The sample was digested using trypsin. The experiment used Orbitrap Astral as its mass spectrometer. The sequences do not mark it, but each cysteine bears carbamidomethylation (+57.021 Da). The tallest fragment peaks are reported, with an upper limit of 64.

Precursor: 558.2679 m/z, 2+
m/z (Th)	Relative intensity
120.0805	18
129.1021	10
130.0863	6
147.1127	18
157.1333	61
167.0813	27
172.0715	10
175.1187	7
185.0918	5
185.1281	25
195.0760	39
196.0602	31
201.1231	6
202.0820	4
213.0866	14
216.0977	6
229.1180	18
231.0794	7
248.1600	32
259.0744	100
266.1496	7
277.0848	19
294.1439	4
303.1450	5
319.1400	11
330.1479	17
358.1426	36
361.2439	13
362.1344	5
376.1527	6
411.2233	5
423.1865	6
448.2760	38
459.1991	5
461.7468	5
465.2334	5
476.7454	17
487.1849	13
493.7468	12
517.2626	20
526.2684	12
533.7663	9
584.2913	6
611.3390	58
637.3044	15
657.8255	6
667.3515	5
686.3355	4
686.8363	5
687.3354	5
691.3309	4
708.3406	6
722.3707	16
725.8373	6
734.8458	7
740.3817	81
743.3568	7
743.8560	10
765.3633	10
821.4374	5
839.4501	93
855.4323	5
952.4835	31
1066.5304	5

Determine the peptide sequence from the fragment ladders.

Precursor m/z = 558.2679, charge = 2+, neutral mass = 1114.521 Da.

Reading from the C-terminal end, the y series starts at water plus a proton (19.018):
y1 147.1127: +128.0949 = K
y2 248.1600: +101.0473 = T
y3 361.2439: +113.0839 = L/I
y4 448.2760: +87.0321 = S
y5 611.3390: +163.0630 = Y
y6 740.3817: +129.0427 = E
y7 839.4501: +99.0684 = V
Step from the last y ion to MH+: 276.08 = maybe E + M(+15.99); order not shown

Beginning at a proton (1.007), read the b ions from the N-terminus:
b2 277.0848: +276.0775 = maybe E + M(+15.99); order not shown
b3 376.1527: +99.0679 = V

Result: [gap 276.0775]VEYSLTK, incomplete where a mass is shown. Read L as L or I.

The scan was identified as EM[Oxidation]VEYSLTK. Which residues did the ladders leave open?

EM[Oxidation] accounts for the 276.0775 gap (calc. 276.078).
Total: 1114.522 Da calculated, 1114.521 Da from the precursor.

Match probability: 99%
Peak assignments: y1 (147.1127); y2 (248.1600); y3 (361.2439); y4 (448.2760); y5 (611.3390); y6 (740.3817); y7 (839.4501); y8^2+ (493.7468); b2 (277.0848); b3 (376.1527); y1-18 (129.1021); y1-17 (130.0863); y6-18 (722.3707); y7-18 (821.4374); y7-18^2+ (411.2233); y8-64^2+ (461.7468); b2-64 (213.0866); b2-18 (259.0744); b3-18 (358.1426); b4-18 (487.1849); precursor-64^2+ (526.2684); int. SL (201.1231); int. VE (229.1180); int. YSLT (465.2334)
Further peaks fit a co-eluting peptide: ALNGFTNPSTNSYKR [z=3] - y1 (175.1187); b2 (185.1281); y5 (667.3515); y7 (855.4323); y8 (952.4835); y9 (1066.5304)